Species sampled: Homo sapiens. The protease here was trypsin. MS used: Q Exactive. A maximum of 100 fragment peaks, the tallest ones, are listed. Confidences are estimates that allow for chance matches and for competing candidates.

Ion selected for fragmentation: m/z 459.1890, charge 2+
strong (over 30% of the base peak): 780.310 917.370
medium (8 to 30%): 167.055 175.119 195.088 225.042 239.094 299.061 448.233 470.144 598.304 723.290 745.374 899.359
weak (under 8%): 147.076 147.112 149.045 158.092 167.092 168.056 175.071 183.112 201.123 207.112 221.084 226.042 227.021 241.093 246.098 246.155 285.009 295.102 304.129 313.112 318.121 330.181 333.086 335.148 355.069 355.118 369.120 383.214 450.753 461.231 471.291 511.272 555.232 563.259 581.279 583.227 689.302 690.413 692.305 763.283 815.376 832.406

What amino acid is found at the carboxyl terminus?
R (arginine).

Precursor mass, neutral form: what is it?
A neutral mass of 916.363 Da follows from (m/z − 1.00728) × 2.

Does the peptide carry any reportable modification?
Yes, it is modified: carbamidomethylation on C3 and carbamidomethylation on C6.

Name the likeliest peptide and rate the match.
#1 HGC(+57.02)DIC(+57.02)R (99%)

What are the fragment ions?
| m/z | ion |
|---|---|
| 780.310 | y6 |
| 917.370 | precursor |
| 723.290 | y5 |
| 448.233 | y3 |
| 195.088 | b2 |
| 175.119 | y1 |
| 470.144 | b4 |
| 563.259 | y4 |
| 318.121 | y2-NH3 |
| 583.227 | b5 |
| 167.092 | a2 |
| 333.086 | internal GC(+57.02)D |
| 763.283 | y6-NH3 |
| 158.092 | y1-NH3 |
| 335.148 | y2 |
| 555.232 | a5 |
| 355.118 | b3 |

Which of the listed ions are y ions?
y1, y2, y3, y4, y5 and y6.